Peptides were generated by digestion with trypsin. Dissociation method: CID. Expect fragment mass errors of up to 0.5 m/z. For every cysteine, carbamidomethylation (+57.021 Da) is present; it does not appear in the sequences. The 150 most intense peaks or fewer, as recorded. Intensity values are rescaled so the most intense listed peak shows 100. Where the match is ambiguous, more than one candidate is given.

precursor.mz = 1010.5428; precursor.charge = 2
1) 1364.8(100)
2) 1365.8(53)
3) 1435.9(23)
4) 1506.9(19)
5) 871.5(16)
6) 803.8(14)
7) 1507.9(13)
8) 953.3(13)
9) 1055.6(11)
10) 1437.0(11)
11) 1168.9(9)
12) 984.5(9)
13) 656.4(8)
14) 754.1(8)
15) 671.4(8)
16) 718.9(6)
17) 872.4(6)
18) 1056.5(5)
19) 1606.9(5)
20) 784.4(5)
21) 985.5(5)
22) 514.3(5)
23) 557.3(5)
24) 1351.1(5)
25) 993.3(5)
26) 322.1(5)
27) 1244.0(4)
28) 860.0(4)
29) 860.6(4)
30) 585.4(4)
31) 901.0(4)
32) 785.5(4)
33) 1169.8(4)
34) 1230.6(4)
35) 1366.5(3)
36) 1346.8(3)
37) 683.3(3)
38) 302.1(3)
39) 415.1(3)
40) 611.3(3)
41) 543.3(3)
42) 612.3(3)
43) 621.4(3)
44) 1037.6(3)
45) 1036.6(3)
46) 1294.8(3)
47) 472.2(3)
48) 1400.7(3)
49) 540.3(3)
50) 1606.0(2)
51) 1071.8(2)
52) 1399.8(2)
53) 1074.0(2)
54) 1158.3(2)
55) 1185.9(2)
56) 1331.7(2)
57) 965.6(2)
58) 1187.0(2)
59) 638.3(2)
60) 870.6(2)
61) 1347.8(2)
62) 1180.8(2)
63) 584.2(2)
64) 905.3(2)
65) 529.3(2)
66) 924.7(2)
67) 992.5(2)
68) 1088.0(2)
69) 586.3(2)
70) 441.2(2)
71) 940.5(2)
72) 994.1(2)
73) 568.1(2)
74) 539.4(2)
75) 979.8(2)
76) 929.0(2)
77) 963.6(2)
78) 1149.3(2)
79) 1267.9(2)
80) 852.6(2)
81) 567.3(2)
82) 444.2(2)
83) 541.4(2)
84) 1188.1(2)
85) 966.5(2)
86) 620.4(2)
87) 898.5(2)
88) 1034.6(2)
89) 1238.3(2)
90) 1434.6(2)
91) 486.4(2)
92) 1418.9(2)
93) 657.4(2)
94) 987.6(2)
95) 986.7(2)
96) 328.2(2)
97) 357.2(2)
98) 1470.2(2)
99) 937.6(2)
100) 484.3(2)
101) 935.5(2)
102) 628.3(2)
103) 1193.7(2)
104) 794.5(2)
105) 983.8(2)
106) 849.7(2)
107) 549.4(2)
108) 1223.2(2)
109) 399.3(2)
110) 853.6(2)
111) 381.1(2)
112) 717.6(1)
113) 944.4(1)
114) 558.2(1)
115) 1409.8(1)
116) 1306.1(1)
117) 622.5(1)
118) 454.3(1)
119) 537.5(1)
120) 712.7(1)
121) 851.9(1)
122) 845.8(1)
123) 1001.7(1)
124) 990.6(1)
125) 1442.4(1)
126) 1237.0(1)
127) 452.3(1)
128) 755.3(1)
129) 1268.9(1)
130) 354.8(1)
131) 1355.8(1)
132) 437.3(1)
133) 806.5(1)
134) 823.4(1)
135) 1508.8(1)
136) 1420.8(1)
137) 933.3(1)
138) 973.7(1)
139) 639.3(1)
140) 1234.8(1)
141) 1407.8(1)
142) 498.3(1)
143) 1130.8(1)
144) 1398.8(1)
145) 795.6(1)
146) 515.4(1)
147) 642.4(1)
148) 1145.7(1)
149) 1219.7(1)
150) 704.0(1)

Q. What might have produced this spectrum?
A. DGEIVAAPVLALSLSFDHR[Label:13C(6)15N(4)]
Estimated confidence: 99%

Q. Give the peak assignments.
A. y2 322.1, y4 584.2, y5 671.4, y6 784.4, y7 871.5, y8 984.5, y9 1055.6, y10 1168.9, y12 1364.8, y13 1435.9, y14 1506.9, y14^2+ 754.1, y15 1606.0, y15^2+ 803.8, y17^2+ 924.7, y18^2+ 953.3, b3 302.1, b5 514.3, b6 585.4, b7 656.4, b10 965.6, b11 1036.6, y9-H2O 1037.6, y12-H2O 1346.8, b7-H2O 638.3, a6 557.3, b5 M+1 515.4, b6 M+1 586.3, b7 M+1 657.4, y7 M+1 872.4, b10 M+1 966.5, y8 M+1 985.5, y9 M+1 1056.5, y10 M+1 1169.8, y12 M+1 1365.8, y14 M+1 1507.9

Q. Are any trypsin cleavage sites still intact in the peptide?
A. Missed cleavages: none.

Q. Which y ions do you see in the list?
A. y2, y4, y5, y6, y7, y8, y9, y10, y12, y13, y14, y15, y17 and y18.

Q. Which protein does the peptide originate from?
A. Dihydrolipoyllysine-residue acetyltransferase component of pyruvate dehydrogenase complex (pdhC, Q59821), residues 384 to 402; the same sequence is also encoded elsewhere (other genes: 1).

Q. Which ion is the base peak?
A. The ion y12 accounts for m/z 1364.8: the last 12 residues (PVLALSLSFDHR), charge 1+.